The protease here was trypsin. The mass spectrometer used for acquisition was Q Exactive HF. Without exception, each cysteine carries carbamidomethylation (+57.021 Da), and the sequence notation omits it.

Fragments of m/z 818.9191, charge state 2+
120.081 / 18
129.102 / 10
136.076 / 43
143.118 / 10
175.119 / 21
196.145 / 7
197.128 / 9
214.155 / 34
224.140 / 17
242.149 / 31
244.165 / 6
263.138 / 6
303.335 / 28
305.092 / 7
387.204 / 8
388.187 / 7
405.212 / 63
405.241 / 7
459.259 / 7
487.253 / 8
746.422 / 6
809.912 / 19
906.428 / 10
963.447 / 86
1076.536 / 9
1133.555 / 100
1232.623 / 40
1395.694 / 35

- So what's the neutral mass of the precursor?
  Result 1635.824 Da; calc: (m/z − 1.00728) × 2.

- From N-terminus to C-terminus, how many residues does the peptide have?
  Number of residues: 15.

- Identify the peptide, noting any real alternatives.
  QLYVGIGSNSNVTER
Probability: 0.99

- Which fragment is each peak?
  136.076 (Y immonium), 175.119 (y_1), 214.155 (a_2), 224.140 (b_2-H2O), 242.149 (b_2), 263.138 (int(YV)), 387.204 (b_3-H2O), 388.187 (b_3-NH3), 405.212 (b_3), 487.253 (b_4-NH3), 809.912 (precursor-H2O++), 906.428 (y_8), 963.447 (y_9), 1076.536 (y_10), 1133.555 (b_11), 1232.623 (b_12), 1395.694 (y_13)

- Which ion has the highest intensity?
  The signal at m/z 1133.555 corresponds to b_11, namely the first 11 residues (QLYVGIGSNSN), charge 1+.

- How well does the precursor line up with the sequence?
  Calculation gives m/z 818.9181, hence an error of +1.2 ppm.

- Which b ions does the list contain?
  b2, b3, b11 and b12.